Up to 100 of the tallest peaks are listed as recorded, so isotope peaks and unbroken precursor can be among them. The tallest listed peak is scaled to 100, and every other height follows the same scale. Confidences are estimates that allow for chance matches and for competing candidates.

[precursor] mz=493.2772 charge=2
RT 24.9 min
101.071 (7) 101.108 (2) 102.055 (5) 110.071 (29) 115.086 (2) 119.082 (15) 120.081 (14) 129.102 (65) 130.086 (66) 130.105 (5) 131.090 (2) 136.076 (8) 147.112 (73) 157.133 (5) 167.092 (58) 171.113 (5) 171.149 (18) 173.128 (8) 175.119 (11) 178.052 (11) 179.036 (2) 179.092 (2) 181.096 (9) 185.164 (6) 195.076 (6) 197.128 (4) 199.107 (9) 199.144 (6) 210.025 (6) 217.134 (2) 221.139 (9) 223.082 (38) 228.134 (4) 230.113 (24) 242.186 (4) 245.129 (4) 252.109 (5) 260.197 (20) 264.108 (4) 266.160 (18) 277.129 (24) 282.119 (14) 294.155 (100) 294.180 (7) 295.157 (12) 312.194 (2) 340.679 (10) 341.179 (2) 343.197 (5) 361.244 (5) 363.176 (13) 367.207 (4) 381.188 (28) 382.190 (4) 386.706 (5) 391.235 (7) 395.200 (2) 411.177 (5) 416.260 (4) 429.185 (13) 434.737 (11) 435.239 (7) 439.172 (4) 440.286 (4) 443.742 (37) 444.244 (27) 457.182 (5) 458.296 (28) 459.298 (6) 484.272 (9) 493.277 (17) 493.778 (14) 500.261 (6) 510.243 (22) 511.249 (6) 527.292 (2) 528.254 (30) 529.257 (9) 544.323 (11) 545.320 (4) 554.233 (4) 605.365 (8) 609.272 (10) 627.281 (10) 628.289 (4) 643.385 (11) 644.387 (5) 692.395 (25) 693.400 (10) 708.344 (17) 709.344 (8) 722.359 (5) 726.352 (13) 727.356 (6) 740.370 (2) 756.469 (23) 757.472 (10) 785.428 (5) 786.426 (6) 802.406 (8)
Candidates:
1. VH[Carbamidomethyl]SFPTLK, high, 85%
2. anything else, very low, 15%
Mods: carbamidomethylation on H2 | Elemental formula: C46H72N12O12 | Calculated mass: 984.5393 Da | Share of listed intensity explained: 66% | Cleavages seen: 7 of 7 | From protein: Protein disulfide-isomerase (P4HB, P07237) | Location: 437-444 | Measured neutral mass: 984.540 Da | Order not shown by the fragments: none
Fragment ions:
ion	m/z
immonium K	101.108
immonium H	110.071
immonium F	120.081
y(1)-H2O	129.102
y(1)-NH3	130.086
y(1)-H2O+i	130.105
y(1)-NH3+i	131.090
y(1)	147.112
int(PT-CO)	171.113
int(PT-H2O)	181.096
int(PT)	199.107
int(FP-CO)	217.134
y(4)-NH3^2	221.139
y(2)-H2O	242.186
int(FP)	245.129
y(2)	260.197
int(H[Carbamidomethyl]S-H2O)	264.108
a(2)	266.160
int(H[Carbamidomethyl]S)	282.119
b(2)	294.155
y(5)-H2O^2	294.180
b(2)+i	295.157
int(PTL)	312.194
y(3)	361.244
b(3)-H2O	363.176
b(3)	381.188
b(3)+i	382.190
int(H[Carbamidomethyl]SF-H2O)	411.177
int(H[Carbamidomethyl]SF)	429.185
y(7)-H2O^2	434.737
y(7)-H2O^2+i	435.239
y(4)-H2O	440.286
y(7)^2	443.742
y(7)^2+i	444.244
y(4)	458.296
y(4)+i	459.298
parent-H2O^2	484.272
parent^2	493.277
parent^2+i	493.778
a(4)	500.261
b(4)-H2O	510.243
b(4)-H2O+i	511.249
b(4)	528.254
b(4)+i	529.257
y(5)	605.365
y(6)	692.395
y(6)+i	693.400
b(6)-H2O	708.344
b(6)-H2O+i	709.344
b(6)	726.352
b(6)+i	727.356

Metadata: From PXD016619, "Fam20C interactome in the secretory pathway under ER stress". Taxon: Homo sapiens. Experimental condition: strain: HepG2; material: cells; genotype: FLAG-tagged Fam20C overexpression; extract: anti-FLAG immunoprecipitation, in-gel digest. Cleavage enzyme: trypsin. Precursors were fragmented using HCD; instrument: Q Exactive.